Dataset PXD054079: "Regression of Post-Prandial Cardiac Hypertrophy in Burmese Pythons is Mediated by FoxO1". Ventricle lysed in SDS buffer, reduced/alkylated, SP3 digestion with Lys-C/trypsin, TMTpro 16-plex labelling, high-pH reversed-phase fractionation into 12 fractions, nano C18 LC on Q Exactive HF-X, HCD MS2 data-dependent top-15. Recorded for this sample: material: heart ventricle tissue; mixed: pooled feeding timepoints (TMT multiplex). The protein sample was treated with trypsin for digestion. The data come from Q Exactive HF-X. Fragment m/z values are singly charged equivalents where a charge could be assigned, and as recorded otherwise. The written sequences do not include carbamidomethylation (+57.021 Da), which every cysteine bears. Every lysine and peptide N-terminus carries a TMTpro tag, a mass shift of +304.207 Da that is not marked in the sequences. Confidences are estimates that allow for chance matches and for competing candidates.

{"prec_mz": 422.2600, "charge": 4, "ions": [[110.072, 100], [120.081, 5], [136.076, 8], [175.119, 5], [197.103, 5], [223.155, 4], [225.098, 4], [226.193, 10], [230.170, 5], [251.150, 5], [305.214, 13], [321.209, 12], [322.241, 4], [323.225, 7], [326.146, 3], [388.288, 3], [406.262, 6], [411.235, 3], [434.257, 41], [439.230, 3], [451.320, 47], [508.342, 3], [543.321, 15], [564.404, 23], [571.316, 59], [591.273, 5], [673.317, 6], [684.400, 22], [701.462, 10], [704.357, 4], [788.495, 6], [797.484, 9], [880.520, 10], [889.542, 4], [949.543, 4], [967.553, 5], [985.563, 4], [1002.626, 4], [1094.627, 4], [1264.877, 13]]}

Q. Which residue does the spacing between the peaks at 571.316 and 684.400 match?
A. The separation is 113.084, consistent with leucine or isoleucine (L/I) at residue mass 113.084.

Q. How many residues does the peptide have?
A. 9 residues.

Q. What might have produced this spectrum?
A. EHLLTSHLK [99%]

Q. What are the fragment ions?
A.
- imm H, 110.072
- b2, 571.316
- y1, 451.320
- b1, 434.257
- y2, 564.404
- b3, 684.400
- a2, 543.321
- tag ion, 305.214
- y3, 701.462
- b5-H2O, 880.520
- b4, 797.484
- a1, 406.262
- y4, 788.495
- int. HL, 251.150
- b6-H2O, 967.553
- int. SH-CO, 197.103
- int. HL-CO, 223.155
- y6, 1002.626
- y5, 889.542
- int. SH, 225.098
- b6, 985.563
- int. LTSH, 439.230
- int. TSH, 326.146

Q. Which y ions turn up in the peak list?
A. y1, y2, y3, y4, y5 and y6.

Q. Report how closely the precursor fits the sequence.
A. -0.7 ppm, based on a calculated m/z of 422.2603.

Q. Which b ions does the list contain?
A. b1, b2, b3, b4 and b6.

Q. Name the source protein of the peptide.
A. RNA-binding protein RO60 (TROVE2, A0A9F5MZ56), residues 256 to 264.